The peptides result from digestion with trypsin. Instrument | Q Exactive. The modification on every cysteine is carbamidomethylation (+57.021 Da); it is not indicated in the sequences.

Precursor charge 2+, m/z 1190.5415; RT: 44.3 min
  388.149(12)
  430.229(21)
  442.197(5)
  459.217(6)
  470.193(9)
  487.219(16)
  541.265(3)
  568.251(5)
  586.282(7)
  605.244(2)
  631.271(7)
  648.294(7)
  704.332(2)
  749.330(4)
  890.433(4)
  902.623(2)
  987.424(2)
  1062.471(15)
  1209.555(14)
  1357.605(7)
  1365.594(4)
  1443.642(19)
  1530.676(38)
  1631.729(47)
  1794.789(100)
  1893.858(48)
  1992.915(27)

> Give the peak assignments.
1794.789: y15; 1893.858: y16; 1631.729: y14; 1530.676: y13; 1992.915: y17; 430.229: y4; 1443.642: y12; 487.219: b5; 1062.471: y9; 1209.555: y10; 388.149: b4; 470.193: b5-NH3; 648.294: y5; 586.282: b6; 631.271: y5-NH3; 1357.605: b13-H2O; 459.217: a5; 890.433: y7; 987.424: y8-H2O

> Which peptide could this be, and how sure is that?
SGDQVVYTSSFFGDELW[Dioxidation]PADK
Match probability: 90%
Other possibilities: none found

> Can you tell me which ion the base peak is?
m/z 1794.789 = y15; the last 15 residues (YTSSFFGDELWPADK), charge 1+.

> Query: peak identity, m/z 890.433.
Peak m/z 890.433 -> y7: the last 7 residues (ELWPADK), charge 1+.

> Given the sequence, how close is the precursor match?
Calculated m/z: 1190.5344; error: +5.9 ppm.

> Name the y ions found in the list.
y4, y5, y7, y9, y10, y12, y13, y14, y15, y16 and y17.